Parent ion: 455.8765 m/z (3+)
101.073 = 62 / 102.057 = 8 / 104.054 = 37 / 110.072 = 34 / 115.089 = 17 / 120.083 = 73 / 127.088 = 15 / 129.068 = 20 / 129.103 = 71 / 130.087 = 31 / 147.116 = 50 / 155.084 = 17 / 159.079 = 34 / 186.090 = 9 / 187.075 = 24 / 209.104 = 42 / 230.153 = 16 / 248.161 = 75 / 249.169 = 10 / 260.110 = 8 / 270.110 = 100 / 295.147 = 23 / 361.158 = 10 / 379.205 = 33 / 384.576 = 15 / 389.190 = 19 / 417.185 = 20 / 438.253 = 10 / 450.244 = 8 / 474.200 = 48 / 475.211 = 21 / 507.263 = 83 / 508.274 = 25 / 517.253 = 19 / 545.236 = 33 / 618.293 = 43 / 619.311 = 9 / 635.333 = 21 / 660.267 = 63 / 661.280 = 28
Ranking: {"PGDFGADAQGAMTK": "99%"}
Modifications: none
Elemental formula: C57H88N16O21S
Precursor mass error: +3.4 ppm
Intensity explained: 74%
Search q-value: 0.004
Source protein: Myoglobin (MB, P68082)
Residues: 121-134
Cleavage: one end was not made by the enzyme
Order not fixed by the main ion series: P1-G2
Interpreted peaks: 101.07 (Q immonium), 104.05 (M immonium), 120.08 (F immonium), 127.09 (a2), 129.07 (int(GA)), 129.10 (y1-H2O), 130.09 (y1-NH3), 147.12 (y1), 155.08 (b2), 186.09 (int(QG)), 230.15 (y2-H2O), 248.16 (y2), 260.11 (int(GAM)), 270.11 (b3), 361.16 (int(GAMT)), 379.21 (y3), 417.19 (b4), 450.24 (y4), 474.20 (b5), 507.26 (y5), 545.24 (b6), 618.29 (y6-NH3), 635.33 (y6), 660.27 (b7)

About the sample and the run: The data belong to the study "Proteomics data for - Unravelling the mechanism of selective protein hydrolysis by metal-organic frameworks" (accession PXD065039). Sample source (organism): Bos taurus. Experimental condition: material: purified myoglobin; treatment: UiO-66 hydrolysis. The enzyme used for digestion was trypsin. For these measurements the instrument was Q Exactive HF.